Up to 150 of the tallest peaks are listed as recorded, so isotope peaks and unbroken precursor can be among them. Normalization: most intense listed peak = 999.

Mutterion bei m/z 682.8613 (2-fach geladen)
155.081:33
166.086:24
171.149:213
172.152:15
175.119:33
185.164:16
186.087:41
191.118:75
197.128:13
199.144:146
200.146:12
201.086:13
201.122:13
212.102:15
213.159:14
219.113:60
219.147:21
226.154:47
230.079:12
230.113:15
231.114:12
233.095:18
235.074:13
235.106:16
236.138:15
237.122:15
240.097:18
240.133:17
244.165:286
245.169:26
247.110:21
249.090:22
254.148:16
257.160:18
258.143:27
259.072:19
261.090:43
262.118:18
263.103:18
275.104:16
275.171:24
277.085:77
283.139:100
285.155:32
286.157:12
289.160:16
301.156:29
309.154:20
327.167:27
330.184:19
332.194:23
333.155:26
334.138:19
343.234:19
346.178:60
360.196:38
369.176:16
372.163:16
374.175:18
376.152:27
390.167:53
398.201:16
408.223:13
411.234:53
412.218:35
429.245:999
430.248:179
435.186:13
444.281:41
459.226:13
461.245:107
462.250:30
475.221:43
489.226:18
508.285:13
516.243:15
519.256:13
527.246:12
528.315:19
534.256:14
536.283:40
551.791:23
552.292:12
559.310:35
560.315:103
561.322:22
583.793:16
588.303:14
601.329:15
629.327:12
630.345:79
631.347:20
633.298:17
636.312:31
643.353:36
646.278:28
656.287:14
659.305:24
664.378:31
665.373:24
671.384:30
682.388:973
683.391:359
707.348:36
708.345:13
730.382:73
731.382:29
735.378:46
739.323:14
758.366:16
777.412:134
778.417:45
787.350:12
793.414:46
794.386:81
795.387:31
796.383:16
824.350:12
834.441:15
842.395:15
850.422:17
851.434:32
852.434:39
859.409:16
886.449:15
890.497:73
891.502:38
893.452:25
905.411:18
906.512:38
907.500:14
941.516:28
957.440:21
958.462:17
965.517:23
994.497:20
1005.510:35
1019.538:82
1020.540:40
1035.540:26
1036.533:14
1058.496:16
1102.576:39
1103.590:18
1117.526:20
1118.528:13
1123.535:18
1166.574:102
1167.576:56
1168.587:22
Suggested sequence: VVMELYADTVPK - 99%
Calculated mass: 1363.7057 Da | Mass error: +1.7 ppm | Intensity explained: 18% | Backbone bonds with an ion: 9 of 11 | Order taken from the database: P11-K12
Explained peaks: y2 (244.165) | a2 (171.149) | b2 (199.144) | y10 (1166.574) | y6 (630.345) | y10 13C (1167.576) | y2-H2O (226.154) | b6 (735.378) | y7 (793.414) | y4 (444.281) | y5 (559.310) | y9 (1035.540) | y2 13C (245.169) | y10 13C2 (1168.587) | y6 13C (631.347) | y3 (343.234) | b3 (330.184) | int(MEL) (374.175) | y10++ (583.793) | a2 13C (172.152) | b4 (459.226) | b2 13C (200.146)
Further peaks fit a co-eluting peptide: AFNPTQAEETYSM[Oxidation]VTANR (3+, m/z 682.65): y1 (175.119) | b2 (219.113) | y2 (289.160) | b3 (333.155) | y3 (360.196) | y4 (461.245) | y5 (560.315) | y6 (707.348) | y7 (794.386) | y8 (957.440) | y9 (1058.496)

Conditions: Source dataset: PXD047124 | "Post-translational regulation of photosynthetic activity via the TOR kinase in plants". Taxonomy: Nicotiana benthamiana. Conditions of this sample: material: leaf; treatment: biotin labelling; time: 30 min; extract: streptavidin enrichment of biotinylated proteins. Peptides were produced with trypsin as the protease. Fragmentation: HCD; instrument: Q Exactive.